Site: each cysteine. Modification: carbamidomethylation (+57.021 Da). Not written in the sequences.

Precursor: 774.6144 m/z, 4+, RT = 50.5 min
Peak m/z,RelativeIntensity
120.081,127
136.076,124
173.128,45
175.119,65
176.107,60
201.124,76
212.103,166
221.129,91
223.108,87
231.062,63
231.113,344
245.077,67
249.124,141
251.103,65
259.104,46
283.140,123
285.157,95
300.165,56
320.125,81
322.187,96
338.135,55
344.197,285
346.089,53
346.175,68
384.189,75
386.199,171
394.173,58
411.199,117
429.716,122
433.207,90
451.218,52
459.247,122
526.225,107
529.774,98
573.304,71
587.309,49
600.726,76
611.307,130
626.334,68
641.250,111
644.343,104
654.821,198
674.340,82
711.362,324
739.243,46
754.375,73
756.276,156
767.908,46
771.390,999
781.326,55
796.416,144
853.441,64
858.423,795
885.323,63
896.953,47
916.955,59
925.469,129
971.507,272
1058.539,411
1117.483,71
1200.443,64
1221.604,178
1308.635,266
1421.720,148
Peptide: FTLPNAQDDDEGSNGILSYSLSPSQHFR [high, 99%]
Bonds covered: 21 of 27
Organism: Homo sapiens
Order not fixed by the main ion series: F1-T2, L3-N5, Q7-D10
Assignments:
771.39,y6
858.42,y7
1058.54,y9
231.11,b2-H2O
711.36,y12^2
344.20,b3-H2O
971.51,y8
1308.64,y11
654.82,y11^2
1221.60,y10
386.20,y6^2
212.10,int. PN
1421.72,y12
796.42,y14^2
249.12,b2
611.31,y10^2
925.47,y17^2
120.08,imm F
136.08,imm Y
283.14,int. PNA
429.72,y7^2
459.25,y3
411.20,int. PNAQ
641.25,int. PNAQDD
526.23,int. PNAQD
644.34,b6
529.77,y9^2
322.19,y2
285.16,int. NGI
221.13,a2
223.11,int. SY-CO
674.34,y5
320.13,int. SYS-H2O
201.12,int. LS
1117.48,b10
573.30,b5
626.33,b6-H2O
245.08,int. DE
175.12,y1
251.10,int. SY
853.44,y15^2
231.06,int. DD
916.96,y17-NH3^2
338.14,int. SYS
346.09,int. DDD
451.22,int. LSYS
587.31,y4
896.95,y16^2
767.91,y13^2
259.10,int. GSN
173.13,int. LS-CO

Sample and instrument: This sample is of Homo sapiens origin. Digestion enzyme: trypsin. Precursors were fragmented using HCD.